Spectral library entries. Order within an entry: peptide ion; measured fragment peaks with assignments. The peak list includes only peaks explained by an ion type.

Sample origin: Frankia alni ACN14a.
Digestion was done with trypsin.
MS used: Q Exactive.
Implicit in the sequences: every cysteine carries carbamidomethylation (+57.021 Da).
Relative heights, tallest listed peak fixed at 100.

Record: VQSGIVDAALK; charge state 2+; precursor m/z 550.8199
86.097	100	imm. L/I
101.072	12	imm. Q
129.102	23	y1-18
130.086	16	y1-17
147.113	30	y1
211.108	45	b2-17
228.134	69	b2
260.196	11	y2
331.234	11	y3
402.270	24	y4
492.280	26	y10-18^2+
517.299	15	y5
616.366	31	y6
786.468	19	y8
873.506	94	y9
984.535	12	y10-17
Chance of being right: 99%

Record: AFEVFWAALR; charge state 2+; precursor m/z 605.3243
86.097	46	imm. L/I
102.055	6	imm. E
120.081	61	imm. F
157.133	9	internal-AL-28
159.092	8	imm. W
175.119	34	y1
185.129	7	internal-AL
191.118	100	a2
201.123	12	internal-EV-28
219.113	76	b2
229.117	7	internal-EV
271.176	5	y2-17
277.118	11	internal-FE
288.203	6	y2
348.155	40	b3
359.240	11	y3
376.187	6	internal-FEV
430.277	27	y4
447.223	6	b4
616.357	45	y5
763.425	73	y6
862.494	39	y7
991.536	36	y8
Chance of being right: 99%

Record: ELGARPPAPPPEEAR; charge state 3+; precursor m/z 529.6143
129.066	8	internal-GA
175.119	23	y1
215.139	49	a2
225.123	10	b2-18
243.133	6	b2
246.156	28	y2
255.144	5	b5-18^2+
285.166	12	internal-GAR
301.151	12	y5^2+
303.671	11	b6-18^2+
349.677	59	y6^2+
375.200	10	y3
398.203	53	y7^2+
504.238	5	y4
509.283	41	b5-18
601.294	77	y5
672.855	82	y13^2+
698.347	90	y6
729.394	8	y14^2+
764.447	18	a8
774.426	100	b8-18
792.437	34	b8
795.399	30	y7
1060.540	10	y10
Chance of being right: 99%